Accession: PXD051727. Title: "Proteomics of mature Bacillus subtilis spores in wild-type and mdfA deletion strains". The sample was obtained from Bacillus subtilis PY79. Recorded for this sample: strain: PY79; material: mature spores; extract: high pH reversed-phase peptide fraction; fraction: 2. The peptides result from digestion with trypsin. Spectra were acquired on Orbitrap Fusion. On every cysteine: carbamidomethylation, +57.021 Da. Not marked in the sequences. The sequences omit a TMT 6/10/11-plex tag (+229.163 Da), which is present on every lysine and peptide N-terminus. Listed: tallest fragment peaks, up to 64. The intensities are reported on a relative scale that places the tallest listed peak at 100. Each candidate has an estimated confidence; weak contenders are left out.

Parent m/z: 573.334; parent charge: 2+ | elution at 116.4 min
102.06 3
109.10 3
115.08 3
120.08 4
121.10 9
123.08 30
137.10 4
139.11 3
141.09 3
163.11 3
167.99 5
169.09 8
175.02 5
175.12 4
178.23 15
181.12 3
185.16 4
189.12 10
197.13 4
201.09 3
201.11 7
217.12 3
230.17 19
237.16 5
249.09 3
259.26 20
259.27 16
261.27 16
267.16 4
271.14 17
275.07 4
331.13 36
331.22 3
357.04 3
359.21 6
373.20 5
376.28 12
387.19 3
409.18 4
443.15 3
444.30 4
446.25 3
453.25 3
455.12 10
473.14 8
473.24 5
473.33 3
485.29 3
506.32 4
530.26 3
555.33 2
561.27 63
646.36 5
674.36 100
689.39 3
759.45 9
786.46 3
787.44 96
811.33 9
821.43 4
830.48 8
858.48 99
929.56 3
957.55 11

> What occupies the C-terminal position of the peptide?
G, that is, glycine.

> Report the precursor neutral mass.
The calculation (m/z − 1.00728) × 2 returns 1144.653 Da.

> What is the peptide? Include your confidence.
ESDILAVIG
Est. probability: 99%

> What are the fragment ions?
imm. E	102.06
y2	189.12
intact tag	230.17
a1	331.22
b1	359.21
b2	446.25
b3	561.27
a4	646.36
b4	674.36
a5	759.45
b5	787.44
a6	830.48
b6	858.48
a7	929.56
b7	957.55

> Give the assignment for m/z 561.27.
That's b3 at m/z 561.27, in other words the first 3 residues (ESD), charge 1+.